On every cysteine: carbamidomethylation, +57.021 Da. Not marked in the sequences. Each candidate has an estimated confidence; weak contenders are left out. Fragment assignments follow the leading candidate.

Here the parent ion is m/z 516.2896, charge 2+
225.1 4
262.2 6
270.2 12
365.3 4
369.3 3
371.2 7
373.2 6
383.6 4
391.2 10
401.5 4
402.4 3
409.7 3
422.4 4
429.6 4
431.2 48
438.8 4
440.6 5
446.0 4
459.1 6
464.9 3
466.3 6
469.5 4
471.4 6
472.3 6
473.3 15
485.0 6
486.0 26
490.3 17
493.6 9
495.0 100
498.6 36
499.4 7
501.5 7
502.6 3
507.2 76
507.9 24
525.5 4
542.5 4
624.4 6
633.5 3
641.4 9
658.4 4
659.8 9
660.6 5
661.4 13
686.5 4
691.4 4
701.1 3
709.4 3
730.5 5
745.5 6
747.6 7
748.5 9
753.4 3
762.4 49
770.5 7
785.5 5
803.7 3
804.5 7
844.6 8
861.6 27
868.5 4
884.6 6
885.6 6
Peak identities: 262.2 y2; 270.2 b3; 371.2 b4; 391.2 y3; 431.2 y7^2; 472.3 y4-18; 473.3 y4-17; 490.3 y4; 507.2 parent-18^2; 542.5 b5; 624.4 b6-17; 641.4 b6; 661.4 y5; 753.4 b7-17; 762.4 y6; 770.5 b7; 861.6 y7; 868.5 b8-17
Interpretation: GIVTK(carb)VEDK
Chance of being right: 0.90
Other possibilities: none found
Modified residues: carbamylation on K5
Explained intensity: 45%
Bonds covered: 6 of 8
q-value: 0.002
Protein's organism: Bacillus subtilis
Neutral mass: 1030.565 Da
Stretches of unproven order: G1-I2, D8-K9

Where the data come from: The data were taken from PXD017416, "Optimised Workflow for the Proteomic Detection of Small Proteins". The specimen is from Bacillus subtilis subsp. subtilis str. 168. Sample details: strain: 168 trp+; material: cells; extract: Lys-C digest; method: LTQ Orbitrap Elite, CID. The fragmentation method was CID. The fragment scans are low resolution (about ±0.5 m/z).